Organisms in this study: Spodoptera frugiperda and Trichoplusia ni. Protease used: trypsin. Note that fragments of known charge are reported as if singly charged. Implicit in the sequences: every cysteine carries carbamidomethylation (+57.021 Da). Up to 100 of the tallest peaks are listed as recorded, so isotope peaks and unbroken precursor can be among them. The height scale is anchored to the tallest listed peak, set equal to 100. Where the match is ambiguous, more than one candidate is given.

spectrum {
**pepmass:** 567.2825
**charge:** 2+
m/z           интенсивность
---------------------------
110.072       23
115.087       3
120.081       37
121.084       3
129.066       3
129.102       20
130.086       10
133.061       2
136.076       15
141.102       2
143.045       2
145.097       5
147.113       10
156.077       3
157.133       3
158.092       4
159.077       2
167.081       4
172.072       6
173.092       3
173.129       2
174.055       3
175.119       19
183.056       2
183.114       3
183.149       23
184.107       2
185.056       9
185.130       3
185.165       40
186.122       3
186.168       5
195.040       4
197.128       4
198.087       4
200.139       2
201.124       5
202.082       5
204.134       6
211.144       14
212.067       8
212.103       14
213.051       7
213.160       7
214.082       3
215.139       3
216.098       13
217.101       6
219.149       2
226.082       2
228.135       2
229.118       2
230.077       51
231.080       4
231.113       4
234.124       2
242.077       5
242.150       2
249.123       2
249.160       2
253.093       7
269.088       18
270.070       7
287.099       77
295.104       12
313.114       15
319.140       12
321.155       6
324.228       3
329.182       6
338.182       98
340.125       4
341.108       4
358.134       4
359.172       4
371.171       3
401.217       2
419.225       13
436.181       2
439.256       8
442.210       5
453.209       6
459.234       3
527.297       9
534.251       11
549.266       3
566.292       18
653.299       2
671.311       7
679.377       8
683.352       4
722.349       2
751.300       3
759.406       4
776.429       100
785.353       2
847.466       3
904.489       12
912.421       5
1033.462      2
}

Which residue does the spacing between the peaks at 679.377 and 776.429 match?
Gap of 97.052 observed, consistent with residue mass 97.053 for proline (P).

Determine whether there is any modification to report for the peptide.
No modification to report.

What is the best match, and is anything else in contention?
DNGAPILDYR
Confidence: 99%
Alternatives: none in contention

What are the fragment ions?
[(129.066, "internal GA"), (136.076, "imm Y"), (158.092, "y1-NH3"), (172.072, "internal NG"), (175.119, "y1"), (183.149, "internal PI-CO"), (201.124, "internal LD-CO"), (202.082, "a2"), (211.144, "internal PI"), (212.067, "b2-H2O"), (213.051, "b2-NH3"), (229.118, "internal LD"), (230.077, "b2"), (231.080, "b2 iso1"), (269.088, "b3-H2O"), (270.070, "b3-NH3"), (287.099, "b3"), (321.155, "y2-NH3"), (324.228, "internal PIL"), (338.182, "y2"), (340.125, "b4-H2O"), (341.108, "b4-NH3"), (358.134, "b4"), (436.181, "y3-NH3"), (439.256, "internal PILD"), (453.209, "y3"), (549.266, "y4-NH3"), (679.377, "y5"), (759.406, "y6-NH3"), (776.429, "y6"), (847.466, "y7"), (904.489, "y8")]

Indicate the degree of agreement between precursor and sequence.
Theory gives m/z 567.2829; the error is then -0.7 ppm.

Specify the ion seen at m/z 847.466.
m/z 847.466 = y7; the last 7 residues (APILDYR), charge 1+.

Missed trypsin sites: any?
No missed sites.